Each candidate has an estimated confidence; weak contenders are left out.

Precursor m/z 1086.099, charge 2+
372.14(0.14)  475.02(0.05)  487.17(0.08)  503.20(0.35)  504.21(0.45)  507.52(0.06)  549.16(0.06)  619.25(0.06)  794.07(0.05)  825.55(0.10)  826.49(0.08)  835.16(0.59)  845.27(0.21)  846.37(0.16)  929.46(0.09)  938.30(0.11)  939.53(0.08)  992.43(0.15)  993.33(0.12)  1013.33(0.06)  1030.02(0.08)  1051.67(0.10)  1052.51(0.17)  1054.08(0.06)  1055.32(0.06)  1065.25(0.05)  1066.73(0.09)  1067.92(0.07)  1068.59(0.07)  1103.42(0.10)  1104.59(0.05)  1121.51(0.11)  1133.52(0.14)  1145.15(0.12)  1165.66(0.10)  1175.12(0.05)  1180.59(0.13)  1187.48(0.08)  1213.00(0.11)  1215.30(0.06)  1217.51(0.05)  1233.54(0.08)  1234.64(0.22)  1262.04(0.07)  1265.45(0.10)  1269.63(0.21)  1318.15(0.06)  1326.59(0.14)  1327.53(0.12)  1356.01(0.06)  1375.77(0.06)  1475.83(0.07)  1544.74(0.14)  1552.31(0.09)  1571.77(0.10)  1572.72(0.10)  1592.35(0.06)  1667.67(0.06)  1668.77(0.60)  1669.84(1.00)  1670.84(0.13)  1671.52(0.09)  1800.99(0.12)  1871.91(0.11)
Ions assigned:
  504.21 y2
  619.25 y3
  845.27 y5
  992.43 y6
  1233.54 y8
  1571.77 y11
  1668.77 y12
  835.16 y12(2+)
  372.14 b2
  503.20 b3
  938.30 b7
  1326.59 b10
  1667.67 b13
  487.17 y2-NH3
  1103.42 y7-NH3
  475.02 a3
  993.33 y6 isotope
  1104.59 y7-NH3 isotope
  1327.53 b10 isotope
  1572.72 y11 isotope
What it could be:
1. [+229.1629]-AAMPPQIIQFPEDQK[+229.1629] (confident, 99%)
Intensity explained: 42%
Cleavages seen: 8 of 14
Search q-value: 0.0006
Protein match: Myosin light chain kinase, smooth muscle (MYLK, Q15746)
Position in protein: 1234-1248
Organism: Homo sapiens
Order taken from the database: A1-A2, P5-I7, I8-Q9, P11-E12, Q14-K15

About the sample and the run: Organism: Homo sapiens. Proteins were proteolysed with trypsin. Tandem mass spectra were obtained on Orbitrap Fusion by means of CID fragmentation. Fragments were measured at unit resolution, so match them within 0.5 m/z.